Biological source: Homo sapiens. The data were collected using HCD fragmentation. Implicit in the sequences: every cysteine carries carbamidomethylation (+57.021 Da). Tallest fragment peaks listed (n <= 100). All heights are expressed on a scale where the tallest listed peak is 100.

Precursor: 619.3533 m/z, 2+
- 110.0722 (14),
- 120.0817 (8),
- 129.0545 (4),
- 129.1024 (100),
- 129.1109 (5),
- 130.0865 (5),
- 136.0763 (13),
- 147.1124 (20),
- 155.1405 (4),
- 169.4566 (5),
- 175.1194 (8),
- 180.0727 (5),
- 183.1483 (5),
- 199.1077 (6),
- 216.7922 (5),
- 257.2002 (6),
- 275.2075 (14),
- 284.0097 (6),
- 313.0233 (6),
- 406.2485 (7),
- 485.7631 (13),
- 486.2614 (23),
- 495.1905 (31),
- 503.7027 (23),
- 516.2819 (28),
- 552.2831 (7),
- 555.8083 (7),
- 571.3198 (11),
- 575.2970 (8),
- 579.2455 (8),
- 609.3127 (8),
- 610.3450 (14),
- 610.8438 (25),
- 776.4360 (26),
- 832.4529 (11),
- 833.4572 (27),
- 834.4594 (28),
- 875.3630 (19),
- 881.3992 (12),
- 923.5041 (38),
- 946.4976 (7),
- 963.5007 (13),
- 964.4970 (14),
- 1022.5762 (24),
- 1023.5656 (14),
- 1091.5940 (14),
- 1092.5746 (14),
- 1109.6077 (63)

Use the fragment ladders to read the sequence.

For the precursor at m/z 619.3533 in charge state 2+, the neutral mass is 1236.692 Da.

From a start of water plus a proton (19.018), the y ions read from the C-terminal end:
y1 147.1124: +128.0946 = K
y2 275.2075: +128.0951 = K
y3 406.2485: +131.0410 = M
y? 776.4360: +370.1875 = an unread stretch
y? 923.5041: +147.0681 = F
y? 1022.5762: +99.0721 = V
y? 1109.6077: +87.0315 = S
Remaining mass between the last y ion and MH+: 128.09 = K

We read the b series from the N-terminus, starting from a proton (1.007):
b? 832.4529: +831.4456 = an unread stretch
b? 963.5007: +131.0478 = M
b? 1091.5940: +128.0933 = K
Remaining mass between the last b ion and MH+ - H2O: 128.09 = K

The steps fix KSVF(370.1875 Da)MKK, where a mass stands for residues that they leave open.

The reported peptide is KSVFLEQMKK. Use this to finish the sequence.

370.1875: LEQ, 370.185 by calculation
Peptide mass: 1236.690 Da (calculated).

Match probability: 0.99
Fragment ions: 120.0817: Imm-F, 129.1024: y1-H2O, 130.0865: y1-NH3, 147.1124: y1, 199.1077: b2-NH3, 257.2002: y2-H2O, 275.2075: y2, 406.2485: y3, 610.3450: prec-H2O(2+), 610.8438: prec-NH3(2+), 776.4360: y6, 832.4529: b7, 923.5041: y7, 963.5007: b8, 964.4970: b8 M+1, 1022.5762: y8, 1091.5940: b9, 1092.5746: y9-NH3, 1109.6077: y9